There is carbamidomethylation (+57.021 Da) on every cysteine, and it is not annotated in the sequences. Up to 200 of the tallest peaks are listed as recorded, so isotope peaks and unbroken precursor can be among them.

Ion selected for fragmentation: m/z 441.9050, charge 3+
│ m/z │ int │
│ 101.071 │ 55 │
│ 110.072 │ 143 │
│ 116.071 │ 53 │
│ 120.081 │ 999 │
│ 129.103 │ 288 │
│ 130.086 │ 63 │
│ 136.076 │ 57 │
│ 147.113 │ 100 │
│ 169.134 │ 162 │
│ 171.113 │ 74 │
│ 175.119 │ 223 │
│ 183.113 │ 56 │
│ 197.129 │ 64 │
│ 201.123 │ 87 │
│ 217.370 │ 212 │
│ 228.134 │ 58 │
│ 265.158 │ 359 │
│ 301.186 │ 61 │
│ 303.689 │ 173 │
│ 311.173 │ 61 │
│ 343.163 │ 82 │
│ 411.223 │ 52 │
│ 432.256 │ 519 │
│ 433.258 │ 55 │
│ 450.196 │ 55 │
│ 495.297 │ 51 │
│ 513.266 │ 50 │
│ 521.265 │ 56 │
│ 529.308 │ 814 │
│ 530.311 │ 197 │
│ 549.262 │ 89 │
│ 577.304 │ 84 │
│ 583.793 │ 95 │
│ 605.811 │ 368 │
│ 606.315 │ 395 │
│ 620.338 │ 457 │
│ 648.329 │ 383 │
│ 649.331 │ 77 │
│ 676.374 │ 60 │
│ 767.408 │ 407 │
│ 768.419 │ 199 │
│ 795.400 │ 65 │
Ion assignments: 101.07: immonium Q, 120.08: immonium F, 171.11: b2, 175.12: y1, 183.11: int(VT-H2O), 201.12: int(VT), 265.16: y5^2, 432.26: y4, 433.26: y4 iso1, 450.20: b4, 513.27: y9^2, 521.27: a5, 529.31: y5, 530.31: y5 iso1, 549.26: b5, 577.30: y10^2, 605.81: y11^2, 606.32: y11^2 iso1, 620.34: a6, 648.33: b6, 649.33: b6 iso1, 676.37: y6, 767.41: a7, 768.42: a7 iso1, 795.40: b7
Likeliest peptide: LGQEVVFPGVTR and a sodium ion in place of a proton (+21.982 Da), position not fixed by the fragments
Match confidence: very likely
Protein: Phosphoglycerate kinase (pgk, A0AAX1K193) | Taxon: Streptococcus mutans | Measured neutral mass: 1322.693 Da

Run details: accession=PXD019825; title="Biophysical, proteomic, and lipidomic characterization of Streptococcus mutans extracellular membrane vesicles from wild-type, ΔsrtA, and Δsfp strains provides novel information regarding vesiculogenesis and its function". The sample was prepared from Streptococcus mutans serotype C. Sample conditions: material: cytoplasmic membrane; medium: Terleckyj defined medium; genotype: wild type. Proteolysis was carried out with trypsin. Spectra from Q Exactive HF.